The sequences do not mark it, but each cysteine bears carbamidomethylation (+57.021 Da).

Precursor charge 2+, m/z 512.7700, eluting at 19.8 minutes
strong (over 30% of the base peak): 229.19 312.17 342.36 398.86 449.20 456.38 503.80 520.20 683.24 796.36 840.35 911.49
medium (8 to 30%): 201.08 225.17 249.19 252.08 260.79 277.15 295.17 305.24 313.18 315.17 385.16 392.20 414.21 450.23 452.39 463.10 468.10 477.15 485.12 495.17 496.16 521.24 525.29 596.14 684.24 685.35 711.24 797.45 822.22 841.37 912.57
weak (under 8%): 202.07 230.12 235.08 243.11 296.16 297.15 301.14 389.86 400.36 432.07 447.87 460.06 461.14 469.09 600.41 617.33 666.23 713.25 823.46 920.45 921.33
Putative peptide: IDLYAHHR
Conf.: 0.99
Other candidates: none
PTMs: none
Elemental formula: C46H69N15O12
Calculated monoisotopic mass: 1023.5250 Da
Intensity explained: 67%
Bond coverage: 6 of 7
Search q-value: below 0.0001
Order taken from the database: H7-R8
Explained peaks: {"y2": 312.17, "y3": 449.20, "y4": 520.20, "y4++": 260.79, "y5": 683.24, "y6": 796.36, "y6++": 398.86, "y7": 911.49, "y7++": 456.38, "b2": 229.19, "b6": 713.25, "y2-NH3": 295.17, "y3-NH3": 432.07, "y5-NH3": 666.23, "a2": 201.08, "y5++ or b3": 342.36, "precursor-H2O++": 503.80, "y3 isotope": 450.23, "y4 isotope": 521.24, "y5 isotope": 684.24, "y6 isotope": 797.45, "y7 isotope": 912.57}

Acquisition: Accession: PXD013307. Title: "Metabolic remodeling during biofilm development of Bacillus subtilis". The sample material stems from Bacillus subtilis subsp. subtilis NCIB 3610 = ATCC 6051 = DSM 10. The sample: strain: NCIB 3610; material: pellicle biofilm cells; time: 32 h. enzyme=trypsin. Dissociation method: HCD. Fragment m/z values are accurate only to about 0.5.